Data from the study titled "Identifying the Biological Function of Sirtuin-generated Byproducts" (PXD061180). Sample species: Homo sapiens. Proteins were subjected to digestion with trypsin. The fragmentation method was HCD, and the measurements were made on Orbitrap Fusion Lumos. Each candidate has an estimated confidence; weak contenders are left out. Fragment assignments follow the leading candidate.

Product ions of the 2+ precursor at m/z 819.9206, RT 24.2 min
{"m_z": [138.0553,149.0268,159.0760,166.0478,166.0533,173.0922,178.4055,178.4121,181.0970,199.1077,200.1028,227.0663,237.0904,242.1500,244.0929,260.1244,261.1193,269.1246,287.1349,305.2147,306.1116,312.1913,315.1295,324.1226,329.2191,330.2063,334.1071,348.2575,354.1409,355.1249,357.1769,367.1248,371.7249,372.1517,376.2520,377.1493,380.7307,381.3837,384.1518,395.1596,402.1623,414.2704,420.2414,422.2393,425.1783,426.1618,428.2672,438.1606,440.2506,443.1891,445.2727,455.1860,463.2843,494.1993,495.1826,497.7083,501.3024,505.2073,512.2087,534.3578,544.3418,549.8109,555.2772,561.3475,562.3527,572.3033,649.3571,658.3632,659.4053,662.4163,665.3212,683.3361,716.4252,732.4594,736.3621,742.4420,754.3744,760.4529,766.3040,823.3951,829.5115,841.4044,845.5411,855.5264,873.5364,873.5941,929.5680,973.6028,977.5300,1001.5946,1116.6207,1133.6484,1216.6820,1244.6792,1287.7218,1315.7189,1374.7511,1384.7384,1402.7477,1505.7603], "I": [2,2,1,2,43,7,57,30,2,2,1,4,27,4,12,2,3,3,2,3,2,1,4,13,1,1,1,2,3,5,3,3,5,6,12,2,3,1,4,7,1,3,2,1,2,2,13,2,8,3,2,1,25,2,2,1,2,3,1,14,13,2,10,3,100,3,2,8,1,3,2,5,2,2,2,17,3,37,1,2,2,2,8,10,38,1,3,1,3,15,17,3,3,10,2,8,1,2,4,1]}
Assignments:
b3	562.3527
y1	166.0533
b6	873.5364
b5	760.4529
y2	237.0904
b2	463.2843
b8	1116.6207
b5-18	742.4420
b7	1001.5946
a3	534.3578
b3-18	544.3418
y3	324.1226
QD internal	244.0929
b1	376.2520
b9	1244.6792
b6-18	855.5264
PTIQD internal	555.2772
b10	1315.7189
PTIQ internal	440.2506
a6	845.5411
y4	395.1596
y2-64	173.0922
QDQ internal	372.1517
PTIQDQ internal	683.3361
DQA internal	315.1295
IQ internal	242.1500
b11	1402.7477
intact tag	305.2147
QAS-18 internal	269.1246
a9	1216.6820
IQD internal	357.1769
QDQA internal	443.1891
y5-18	505.2073
PT-18 internal	181.0970
a5	732.4594
y4-18	377.1493
a10	1287.7218
b2-18	445.2727
PT internal	199.1077
y3-64	260.1244
a1	348.2575
b11-18	1384.7384
y3-18	306.1116
QAS internal	287.1349
a11	1374.7511
b4	659.4053
AS internal	159.0760
DQAS internal	402.1623
QA internal	200.1028
a7	973.6028
PTI internal	312.1913
y7	766.3040
Peptide matches:
1) [TMTpro]-ASVPTIQDQASAM[Oxidation]	0.99
PTMs: a TMTpro tag on the N-terminus and oxidation on M13; Theoretical neutral mass: 1637.8255 Da; Precursor error: +0.7 ppm; Matched intensity: 71%; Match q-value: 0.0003; Specificity: one end was not made by the enzyme; Order not shown by the fragments: none